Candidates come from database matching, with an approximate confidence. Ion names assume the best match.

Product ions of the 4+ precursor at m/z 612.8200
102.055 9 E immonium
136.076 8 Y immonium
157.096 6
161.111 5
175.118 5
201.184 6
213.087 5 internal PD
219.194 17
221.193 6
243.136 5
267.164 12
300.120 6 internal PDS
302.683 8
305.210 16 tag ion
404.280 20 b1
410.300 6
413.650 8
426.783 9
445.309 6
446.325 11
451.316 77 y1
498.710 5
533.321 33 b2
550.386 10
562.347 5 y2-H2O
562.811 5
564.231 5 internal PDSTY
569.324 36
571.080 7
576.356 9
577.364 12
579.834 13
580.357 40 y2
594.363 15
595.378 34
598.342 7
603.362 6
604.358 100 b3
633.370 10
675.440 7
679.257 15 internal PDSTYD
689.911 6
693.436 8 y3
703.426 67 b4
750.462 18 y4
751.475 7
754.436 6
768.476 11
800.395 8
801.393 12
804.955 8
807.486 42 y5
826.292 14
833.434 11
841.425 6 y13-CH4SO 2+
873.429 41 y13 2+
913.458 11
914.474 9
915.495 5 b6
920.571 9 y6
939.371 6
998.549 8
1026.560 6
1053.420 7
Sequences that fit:
- [+304.2054]-VEAVPDSTYDM[+15.9949]IGGLEK[+304.2054], firm, 99%
Modifications: an iTRAQ 8-plex tag on the N-terminus, oxidation on M11 and an iTRAQ 8-plex tag on K17
Chemical formula: C93[13C]14H174N24[15N]2O36S
Mass error: -8.4 ppm
Bonds covered: 11 of 16
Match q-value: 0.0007
Neutral mass: 2447.251 Da
Stretches of unproven order: P5-D6, S7-M11

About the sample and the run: Species of origin: Phaeodactylum tricornutum. The sample: material: cells. Protease for the digest: trypsin. Instrument = LTQ Orbitrap Velos.